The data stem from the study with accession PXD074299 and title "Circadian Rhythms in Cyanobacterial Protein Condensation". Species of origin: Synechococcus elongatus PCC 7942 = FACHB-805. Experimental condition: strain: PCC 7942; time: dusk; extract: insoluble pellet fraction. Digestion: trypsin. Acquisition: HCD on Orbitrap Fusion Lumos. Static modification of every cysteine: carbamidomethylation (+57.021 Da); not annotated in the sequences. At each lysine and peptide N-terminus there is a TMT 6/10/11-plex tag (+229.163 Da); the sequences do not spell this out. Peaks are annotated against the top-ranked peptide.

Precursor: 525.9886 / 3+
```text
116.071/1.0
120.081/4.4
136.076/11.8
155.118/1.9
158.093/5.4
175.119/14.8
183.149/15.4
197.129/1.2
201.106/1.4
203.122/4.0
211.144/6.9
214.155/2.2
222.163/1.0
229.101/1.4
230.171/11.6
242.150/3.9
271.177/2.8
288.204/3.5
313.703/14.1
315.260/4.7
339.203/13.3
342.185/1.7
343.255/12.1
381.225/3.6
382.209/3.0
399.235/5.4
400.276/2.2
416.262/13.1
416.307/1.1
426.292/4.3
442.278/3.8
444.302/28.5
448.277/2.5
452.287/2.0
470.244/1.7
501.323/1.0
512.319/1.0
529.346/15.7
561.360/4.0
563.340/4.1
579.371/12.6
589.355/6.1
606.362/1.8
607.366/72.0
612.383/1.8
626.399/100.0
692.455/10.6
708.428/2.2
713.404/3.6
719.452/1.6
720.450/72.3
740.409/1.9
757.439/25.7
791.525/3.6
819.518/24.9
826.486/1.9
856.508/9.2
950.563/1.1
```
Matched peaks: [(175.12, "y1 +R"), (288.20, "y2 +L"), (416.26, "y3 +Q"), (529.35, "y4 +I"), (626.40, "y5 +P"), (313.70, "y5++"), (757.44, "y6 +M"), (856.51, "y7 +V"), (343.26, "b1 +I"), (444.30, "b2 +T"), (607.37, "b3 +Y"), (720.45, "b4 +L"), (819.52, "b5 +V"), (950.56, "b6 +M"), (158.09, "y1-NH3"), (271.18, "y2-NH3"), (399.24, "y3-NH3"), (512.32, "y4-NH3"), (740.41, "y6-NH3"), (426.29, "b2-H2O"), (589.36, "b3-H2O"), (315.26, "a1"), (416.31, "a2"), (579.37, "a3"), (692.46, "a4"), (791.53, "a5"), (183.15, "internal-PI-CO"), (201.11, "internal-MP-CO"), (211.14, "internal-PI"), (214.16, "internal-IQ-CO"), (229.10, "internal-MP"), (242.15, "internal-IQ"), (339.20, "internal-PIQ"), (342.19, "internal-MPI"), (452.29, "internal-PIQL"), (470.24, "internal-MPIQ"), (136.08, "imm. Y"), (230.17, "cleaved tag")]
Match: ITYLVMPIQLR (high, 99%)
Modified residues: only the fixed ones
Elemental formula: C71[13C]4H127N16[15N]O17S
Monoisotopic mass: 1574.9421 Da
Matched intensity: 91%
Cleavages seen: 10 of 10
Order not shown by the fragments: none
Likely interfering peptide: FALFEQGLPLGR [z=3] - y4 442.28, b2 448.28, b3 561.36, y6 612.38, b4 708.43